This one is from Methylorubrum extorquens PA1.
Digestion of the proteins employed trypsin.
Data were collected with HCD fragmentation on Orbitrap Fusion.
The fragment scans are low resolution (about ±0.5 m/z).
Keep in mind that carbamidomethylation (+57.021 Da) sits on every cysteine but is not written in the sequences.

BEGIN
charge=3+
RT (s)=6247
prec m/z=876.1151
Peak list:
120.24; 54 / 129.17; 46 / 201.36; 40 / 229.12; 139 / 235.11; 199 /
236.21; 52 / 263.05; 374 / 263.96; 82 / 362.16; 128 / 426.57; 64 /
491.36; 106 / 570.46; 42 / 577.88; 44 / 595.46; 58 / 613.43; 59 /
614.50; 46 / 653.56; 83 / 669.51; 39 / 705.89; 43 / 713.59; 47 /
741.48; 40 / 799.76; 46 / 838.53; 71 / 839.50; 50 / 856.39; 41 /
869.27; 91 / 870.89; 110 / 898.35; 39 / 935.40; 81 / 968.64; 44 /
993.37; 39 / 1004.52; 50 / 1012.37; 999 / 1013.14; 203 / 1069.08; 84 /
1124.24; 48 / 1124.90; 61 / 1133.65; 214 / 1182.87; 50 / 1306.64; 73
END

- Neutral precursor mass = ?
  2625.323 Da; that is (m/z − 1.00728) times 3.

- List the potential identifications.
  1) DFVELPSQLYEHWLQQPEVLR (99%)

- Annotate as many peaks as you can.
  613.43 y5+, 741.48 y6+, 869.27 y7+, 653.56 y10++, 799.76 y12++, 856.39 y13++, 1012.37 y16++, 1182.87 y19++, 263.05 b2+, 362.16 b3+, 491.36 b4+, 595.46 y5-H2O+, 1124.24 y18-H2O++, 898.35 b8-H2O+, 235.11 a2+, 120.24 immonium F

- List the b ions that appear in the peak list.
  b2, b3 and b4.

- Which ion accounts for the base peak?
  m/z 1012.37 is y16++: the last 16 residues (PSQLYEHWLQQPEVLR), charge 2+.

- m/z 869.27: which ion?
  mz=869.27; ion=y7+; description=the last 7 residues (QQPEVLR), charge 1+